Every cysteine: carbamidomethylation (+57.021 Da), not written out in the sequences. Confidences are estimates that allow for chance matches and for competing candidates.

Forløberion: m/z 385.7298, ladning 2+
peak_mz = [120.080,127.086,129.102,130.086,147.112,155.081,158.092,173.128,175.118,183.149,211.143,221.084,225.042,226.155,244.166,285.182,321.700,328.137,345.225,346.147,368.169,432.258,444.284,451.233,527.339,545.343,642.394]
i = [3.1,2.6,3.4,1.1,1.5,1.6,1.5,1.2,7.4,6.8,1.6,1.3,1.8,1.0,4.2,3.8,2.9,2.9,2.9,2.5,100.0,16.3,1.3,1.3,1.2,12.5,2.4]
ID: AGPLSGLR (secure, 99%)
Molecular formula: C33H59N11O10 | Bond coverage: 5 of 7 | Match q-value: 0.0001 | Source protein: Alpha-methylacyl-CoA racemase (mcr, O06543) | Protein positions: 2-9 | Precursor neutral mass: 769.445 Da
Annotated peaks: 432.26: y4; 545.34: y5; 175.12: y1; 321.70: y6^2; 345.23: y3; 642.39: y6; 158.09: y1-17

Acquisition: Sample origin: Mycobacterium tuberculosis H37Rv. Digestion of the proteins employed trypsin. Acquisition was done on Orbitrap Eclipse.